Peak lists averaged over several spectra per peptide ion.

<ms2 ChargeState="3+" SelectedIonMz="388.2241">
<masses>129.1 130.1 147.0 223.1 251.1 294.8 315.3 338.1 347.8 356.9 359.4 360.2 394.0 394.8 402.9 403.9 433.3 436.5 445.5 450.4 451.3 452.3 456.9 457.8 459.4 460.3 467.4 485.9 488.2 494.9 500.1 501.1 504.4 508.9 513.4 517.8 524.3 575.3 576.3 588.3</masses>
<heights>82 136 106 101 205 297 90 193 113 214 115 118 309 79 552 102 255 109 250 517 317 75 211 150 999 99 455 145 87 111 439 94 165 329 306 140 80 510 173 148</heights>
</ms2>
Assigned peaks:
* 147.0 = y1+
* 488.2 = y4+
* 575.3 = y5+
* 356.9 = y6++
* 456.9 = y8++
* 513.4 = y9++
* 251.1 = b2+
* 588.3 = b5+
* 294.8 = b5++
* 402.9 = b7++
* 459.4 = b8++
* 508.9 = b9++
* 129.1 = y1-H2O+
* 130.1 = y1-NH3+
* 450.4 = b8-H2O++
* 223.1 = a2+
* 338.1 = b3+ or b6++
* 576.3 = y5+ isotope
Candidate peptides:
- HLSLHSELVK, probability 0.99
Modified residues: none; Intensity explained: 58%; Protein: Putative Lon protease homolog (ycbZ, P75867); Protein positions: 509-518; Order not shown by the fragments: S3-L4

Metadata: Material from Escherichia coli was analysed. The experiment used CID for fragmentation. MS2 resolution: low (0.5 m/z tolerance).